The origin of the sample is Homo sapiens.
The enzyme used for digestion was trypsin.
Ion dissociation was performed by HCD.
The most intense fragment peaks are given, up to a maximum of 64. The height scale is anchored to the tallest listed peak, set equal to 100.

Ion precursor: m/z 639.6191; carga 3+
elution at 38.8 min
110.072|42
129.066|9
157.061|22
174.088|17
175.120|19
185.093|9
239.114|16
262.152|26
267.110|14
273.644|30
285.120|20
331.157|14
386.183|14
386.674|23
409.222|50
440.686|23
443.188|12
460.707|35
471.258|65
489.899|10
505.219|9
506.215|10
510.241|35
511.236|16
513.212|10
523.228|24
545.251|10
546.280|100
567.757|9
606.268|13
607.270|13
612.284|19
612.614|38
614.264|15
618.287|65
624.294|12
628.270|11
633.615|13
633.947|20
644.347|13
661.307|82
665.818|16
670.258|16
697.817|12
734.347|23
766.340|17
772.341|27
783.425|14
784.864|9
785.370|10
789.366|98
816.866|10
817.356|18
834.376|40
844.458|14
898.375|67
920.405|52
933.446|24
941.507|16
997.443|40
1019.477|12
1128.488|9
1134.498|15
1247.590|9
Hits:
1. (carb)-QQ(deam)THMLDVMQDHFSR | 65%
2. (carb)-Q(deam)QTHMLDVMQDHFSR | 35%
Source protein: Clusterin (CLU, P10909)
Fragment matches under the best match:
175.12,y1
262.15,y2
409.22,y3
546.28,y4
273.64,y4^2
661.31,y5
331.16,y5^2
789.37,y6
920.41,y7
460.71,y7^2
1019.48,y8
510.24,y8^2
1134.50,y9
567.76,y9^2
1247.59,y10
624.29,y10^2
670.26,b5
898.38,b7
997.44,b8
1128.49,b9
772.34,y6-NH3
386.18,y6-H2O^2
386.67,y6-NH3^2
440.69,b7-H2O^2
633.62,parent-H2O^3
633.95,parent-NH3^3
239.11,int(TH)
110.07,imm. H